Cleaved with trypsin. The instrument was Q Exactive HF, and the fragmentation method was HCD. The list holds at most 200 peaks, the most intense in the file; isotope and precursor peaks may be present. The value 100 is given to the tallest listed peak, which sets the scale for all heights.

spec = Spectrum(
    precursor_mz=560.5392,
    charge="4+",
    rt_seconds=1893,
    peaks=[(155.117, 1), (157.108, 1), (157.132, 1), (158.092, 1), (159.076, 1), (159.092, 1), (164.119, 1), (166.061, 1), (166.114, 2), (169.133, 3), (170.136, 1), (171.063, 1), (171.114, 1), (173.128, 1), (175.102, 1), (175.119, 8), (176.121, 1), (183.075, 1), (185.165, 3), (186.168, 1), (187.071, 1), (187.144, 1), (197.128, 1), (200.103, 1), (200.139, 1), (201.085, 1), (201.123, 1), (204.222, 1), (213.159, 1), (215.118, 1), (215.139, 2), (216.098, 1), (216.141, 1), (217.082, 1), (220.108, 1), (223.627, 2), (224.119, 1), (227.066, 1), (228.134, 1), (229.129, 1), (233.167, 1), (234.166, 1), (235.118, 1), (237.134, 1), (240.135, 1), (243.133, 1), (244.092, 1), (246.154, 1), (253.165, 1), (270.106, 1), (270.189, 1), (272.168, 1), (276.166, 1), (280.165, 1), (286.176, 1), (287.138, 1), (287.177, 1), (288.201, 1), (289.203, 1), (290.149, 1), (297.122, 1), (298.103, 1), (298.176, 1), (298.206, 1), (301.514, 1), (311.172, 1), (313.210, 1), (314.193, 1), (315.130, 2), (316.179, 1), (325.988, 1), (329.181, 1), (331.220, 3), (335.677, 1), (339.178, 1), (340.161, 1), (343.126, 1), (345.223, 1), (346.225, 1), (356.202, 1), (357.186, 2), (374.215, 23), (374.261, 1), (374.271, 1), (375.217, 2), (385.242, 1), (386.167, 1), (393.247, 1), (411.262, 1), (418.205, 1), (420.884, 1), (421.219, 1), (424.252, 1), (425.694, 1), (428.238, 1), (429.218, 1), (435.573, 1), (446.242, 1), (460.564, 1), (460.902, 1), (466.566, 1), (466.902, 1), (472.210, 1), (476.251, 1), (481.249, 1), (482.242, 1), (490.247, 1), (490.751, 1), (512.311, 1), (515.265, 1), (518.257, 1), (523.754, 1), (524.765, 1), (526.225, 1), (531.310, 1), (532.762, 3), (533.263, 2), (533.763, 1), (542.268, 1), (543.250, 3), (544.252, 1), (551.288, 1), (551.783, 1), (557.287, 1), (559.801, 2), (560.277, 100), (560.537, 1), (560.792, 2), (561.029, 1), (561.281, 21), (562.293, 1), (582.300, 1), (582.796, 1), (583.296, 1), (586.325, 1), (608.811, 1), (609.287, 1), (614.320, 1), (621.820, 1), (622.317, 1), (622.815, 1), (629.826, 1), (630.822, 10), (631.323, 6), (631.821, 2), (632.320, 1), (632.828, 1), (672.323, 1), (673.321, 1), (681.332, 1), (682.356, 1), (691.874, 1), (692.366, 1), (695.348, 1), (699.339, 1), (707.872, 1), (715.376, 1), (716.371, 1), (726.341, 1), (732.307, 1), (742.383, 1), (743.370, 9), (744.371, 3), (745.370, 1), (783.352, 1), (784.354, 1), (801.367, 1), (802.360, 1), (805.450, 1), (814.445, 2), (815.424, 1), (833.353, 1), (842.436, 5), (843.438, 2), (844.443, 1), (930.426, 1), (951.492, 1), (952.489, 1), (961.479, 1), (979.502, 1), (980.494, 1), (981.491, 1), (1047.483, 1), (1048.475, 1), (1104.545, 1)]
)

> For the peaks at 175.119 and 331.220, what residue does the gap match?
Peak-to-peak difference 156.101; matches arginine (R), residue mass 156.101.

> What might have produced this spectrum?
LRESGAEVHPVTLTGMDDRR
Posterior probability: 0.99

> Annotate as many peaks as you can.
630.82,y11²⁺
743.37,b7
175.12,y1
631.32,y11²⁺ isotope
842.44,b8
331.22,y2
532.76,y9²⁺
744.37,b7 isotope
223.63,y3²⁺
631.82,y11²⁺ 2nd isotope
843.44,b8 isotope
560.79,precursor⁴⁺ isotope
814.45,a8
166.11,y2²⁺
533.26,y9²⁺ isotope
715.38,a7
979.50,b9
298.18,int PVT
158.09,y1-NH3
560.54,precursor⁴⁺
582.30,y10²⁺
614.32,b6
745.37,b7 2nd isotope
490.25,b9²⁺
280.17,int PVT-H2O
632.32,y11²⁺ 3rd isotope
157.11,y1-H2O
482.24,y8²⁺
176.12,y1 isotope
732.31,y6-NH3
1047.48,y9-NH3
833.35,y7-NH3
420.88,y11³⁺
629.83,b12-H2O²⁺
621.82,y11-H2O²⁺
533.76,y9²⁺ 2nd isotope
622.82,y11-H2O²⁺ 2nd isotope
253.17,b2-NH3
481.25,b9-H2O²⁺
844.44,b8 2nd isotope
428.24,y3-H2O
512.31,int PVTLT
622.32,y11-H2O²⁺ isotope
466.90,y12³⁺ isotope
490.75,b9²⁺ isotope
313.21,y2-H2O
421.22,y11³⁺ isotope
429.22,y3-NH3
466.57,y12³⁺
523.75,y9-H2O²⁺
314.19,y2-NH3
411.26,int PVTL
726.34,b7-NH3
425.69,y7²⁺
961.48,b9-H2O
216.10,int SGA
270.19,b2

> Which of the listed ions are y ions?
y1, y2, y3, y7, y8, y9, y10, y11 and y12.

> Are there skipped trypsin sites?
2, C-terminal to R2 and R19.

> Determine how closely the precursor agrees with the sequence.
The calculated value is m/z 560.5367, and the resulting error is +4.5 ppm.